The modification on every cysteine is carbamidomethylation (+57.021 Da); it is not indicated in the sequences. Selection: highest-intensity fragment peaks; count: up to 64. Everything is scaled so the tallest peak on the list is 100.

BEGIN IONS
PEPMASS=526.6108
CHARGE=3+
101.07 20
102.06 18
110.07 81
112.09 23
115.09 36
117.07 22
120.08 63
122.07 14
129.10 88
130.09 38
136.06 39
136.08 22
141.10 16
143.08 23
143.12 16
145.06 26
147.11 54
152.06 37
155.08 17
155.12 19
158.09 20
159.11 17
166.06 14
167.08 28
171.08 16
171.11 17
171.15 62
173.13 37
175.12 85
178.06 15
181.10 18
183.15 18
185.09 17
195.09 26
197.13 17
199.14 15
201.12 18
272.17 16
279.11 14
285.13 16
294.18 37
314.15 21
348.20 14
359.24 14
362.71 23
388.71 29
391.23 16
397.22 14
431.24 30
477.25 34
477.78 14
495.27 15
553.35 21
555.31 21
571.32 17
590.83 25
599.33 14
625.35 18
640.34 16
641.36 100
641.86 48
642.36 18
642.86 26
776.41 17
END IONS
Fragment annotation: 158.09 (y1-NH3); 171.15 (a2); 175.12 (y1); 181.10 (b2-H2O); 199.14 (b2); 272.17 (a3); 294.18 (y7+++); 477.25 (b9++); 553.35 (b6-H2O); 571.32 (b6); 590.83 (y11-H3PO4++ or b11++); 641.36 (y12-H3PO4++)
Leading candidate: VVTASIQRPNLS(+79.97)GR [60%]; or VVTAS(+79.97)IQRPNLSGR [35%]
The peaks do not settle the modification site.
Precursor neutral mass: 1576.811 Da

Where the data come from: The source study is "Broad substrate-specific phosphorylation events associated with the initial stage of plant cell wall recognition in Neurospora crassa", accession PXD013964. In terms of species, the sample is from Neurospora crassa. Sample details: strain: FGSC 2489; genotype: wild type; medium: Vogel's salts, pre-grown on 2% sucrose; treatment: D-galacturonic acid + L-rhamnose; dose: 1 mM each; time: 2 minute; extract: IMAC phosphopeptide enrichment. The instrument was Q Exactive. Fragment tolerance: 0.5 m/z.